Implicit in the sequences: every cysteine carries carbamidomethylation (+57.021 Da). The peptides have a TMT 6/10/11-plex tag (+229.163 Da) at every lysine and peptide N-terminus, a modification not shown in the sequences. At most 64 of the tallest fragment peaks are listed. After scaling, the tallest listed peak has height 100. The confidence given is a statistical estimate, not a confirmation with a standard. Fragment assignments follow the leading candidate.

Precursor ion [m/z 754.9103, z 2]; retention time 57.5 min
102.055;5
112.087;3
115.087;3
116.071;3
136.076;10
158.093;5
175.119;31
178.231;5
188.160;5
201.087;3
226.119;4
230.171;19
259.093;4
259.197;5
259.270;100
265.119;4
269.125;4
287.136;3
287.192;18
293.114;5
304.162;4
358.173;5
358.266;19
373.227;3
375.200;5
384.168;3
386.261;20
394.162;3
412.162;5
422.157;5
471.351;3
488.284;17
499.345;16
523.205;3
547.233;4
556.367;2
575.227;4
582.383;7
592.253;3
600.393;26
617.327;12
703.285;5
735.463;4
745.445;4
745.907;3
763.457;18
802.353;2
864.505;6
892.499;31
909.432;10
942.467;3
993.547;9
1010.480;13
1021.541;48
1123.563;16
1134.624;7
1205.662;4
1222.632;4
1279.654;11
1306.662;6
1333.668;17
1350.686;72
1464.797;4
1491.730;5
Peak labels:
immonium E	102.055
immonium R-NH3	112.087
immonium Y	136.076
y1-NH3	158.093
y1	175.119
internal AE	201.087
tag ion	230.171
internal EE	259.093
a1	259.197
internal TY	265.119
y2-NH3	287.136
b1	287.192
internal YE	293.114
y2	304.162
y3-NH3	358.173
a2	358.266
y3	375.200
b2	386.261
internal TYE	394.162
internal YEE	422.157
a3	471.351
y4	488.284
b3	499.345
internal TYEE	523.205
b4-H2O	582.383
b4	600.393
y5	617.327
a5	735.463
b5-H2O	745.445
precursor-H2O^2	745.907
b5	763.457
a6	864.505
b6	892.499
y7	909.432
a7	993.547
y8	1010.480
b7	1021.541
y9	1123.563
b8	1134.624
b9	1205.662
y10	1222.632
Rank 1: GVLTYEEIAER
Match probability: 0.99
PTMs: only the fixed ones
Molecular formula: C64[13C]4H110N15[15N]O22
Backbone bonds with an ion: 10 of 10
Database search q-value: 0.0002
Protein match: RNA polymerase sigma factor SigA (sigA, P06224)
Position in protein: 28-38
Observed mass: 1507.806 Da
Order taken from the database: none

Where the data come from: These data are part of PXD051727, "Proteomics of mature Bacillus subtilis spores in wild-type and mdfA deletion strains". The sample is from Bacillus subtilis PY79. Cleavage enzyme: trypsin. Mass spectrometer: Orbitrap Fusion.